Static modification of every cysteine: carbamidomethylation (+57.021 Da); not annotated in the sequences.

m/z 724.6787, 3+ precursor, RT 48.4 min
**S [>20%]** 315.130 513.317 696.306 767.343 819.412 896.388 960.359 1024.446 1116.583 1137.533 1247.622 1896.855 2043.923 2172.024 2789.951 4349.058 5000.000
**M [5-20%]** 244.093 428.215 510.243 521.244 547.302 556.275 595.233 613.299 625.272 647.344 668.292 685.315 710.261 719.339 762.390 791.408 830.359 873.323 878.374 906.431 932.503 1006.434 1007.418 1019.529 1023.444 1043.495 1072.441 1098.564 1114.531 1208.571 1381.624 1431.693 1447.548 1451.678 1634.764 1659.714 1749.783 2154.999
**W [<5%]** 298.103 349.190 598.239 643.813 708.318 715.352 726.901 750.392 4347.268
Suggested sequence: KFFDANYTAAHDYDPVAAR
Conf.: 99%
Next best: none in contention
Mods: none
Error: +3.2 ppm
Bond coverage: 10 of 18
Stretches of unproven order: A5-Y7, T8-A9, Y13-D14, P15-R19
Fragment matches: prec 2172.02 | y17 1896.86 | y5 513.32 | y18 2043.92 | b14 1659.71 | y9 1043.50 | y16 1749.78 | y8 906.43 | b12 1381.62 | y7 791.41 | b14++ 830.36 | b4-NH3 521.24 | y15 1634.76 | y10 1114.53 | y12++ 643.81

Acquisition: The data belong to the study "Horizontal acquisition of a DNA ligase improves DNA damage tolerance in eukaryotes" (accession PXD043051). Species: Adineta vaga. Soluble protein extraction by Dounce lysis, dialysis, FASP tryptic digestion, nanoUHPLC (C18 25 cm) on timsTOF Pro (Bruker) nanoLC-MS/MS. Recorded for this sample: material: whole animal soluble protein extract. Digestion of the proteins employed trypsin. Instrument: timsTOF Pro.